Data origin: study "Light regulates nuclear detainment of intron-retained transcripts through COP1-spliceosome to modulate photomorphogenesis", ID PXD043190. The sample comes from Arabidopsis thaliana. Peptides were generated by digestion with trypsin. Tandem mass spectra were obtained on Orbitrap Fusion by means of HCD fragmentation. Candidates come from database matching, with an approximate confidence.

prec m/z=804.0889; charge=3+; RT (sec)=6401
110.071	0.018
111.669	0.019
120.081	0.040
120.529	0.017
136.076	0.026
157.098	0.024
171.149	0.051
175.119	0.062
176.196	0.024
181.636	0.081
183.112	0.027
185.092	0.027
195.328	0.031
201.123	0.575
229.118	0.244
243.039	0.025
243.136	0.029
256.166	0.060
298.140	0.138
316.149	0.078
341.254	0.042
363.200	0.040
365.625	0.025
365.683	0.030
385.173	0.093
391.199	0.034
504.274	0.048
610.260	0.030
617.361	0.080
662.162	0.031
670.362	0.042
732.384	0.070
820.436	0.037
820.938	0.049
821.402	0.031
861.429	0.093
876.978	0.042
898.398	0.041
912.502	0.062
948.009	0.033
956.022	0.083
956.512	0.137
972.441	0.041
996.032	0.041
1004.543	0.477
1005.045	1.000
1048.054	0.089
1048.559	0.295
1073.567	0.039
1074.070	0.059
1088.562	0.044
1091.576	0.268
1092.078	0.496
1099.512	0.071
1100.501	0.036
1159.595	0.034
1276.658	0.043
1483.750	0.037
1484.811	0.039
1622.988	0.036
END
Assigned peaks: [(175.119, "y1 +R"), (391.199, "y3 +SE"), (504.274, "y4 +L"), (617.361, "y5 +I"), (732.384, "y6 +D"), (861.429, "y7 +E"), (1088.562, "y9 +NL"), (1159.595, "y10 +A"), (1483.750, "y13 +PQV"), (820.436, "y14++ +R"), (876.978, "y15++ +L"), (912.502, "y16++ +A"), (956.022, "y17++ +S"), (1004.543, "y18++ +P"), (1048.054, "y19++ +S"), (1091.576, "y20++ +S"), (229.118, "b2 +DL"), (316.149, "b3 +S"), (956.512, "y8-H2O"), (996.032, "y18-NH3++"), (298.140, "b3-H2O"), (385.173, "b4-H2O"), (201.123, "a2"), (157.098, "internal-SP-CO"), (185.092, "internal-SP"), (820.938, "y14++ isotope"), (1005.045, "y18++ isotope"), (1092.078, "y20++ isotope")]
Peptide matches:
1. DLSSPSALRPQVANLEDILSER	99%
Precursor error: -2.1 ppm | Backbone bonds with an ion: 16 of 21 | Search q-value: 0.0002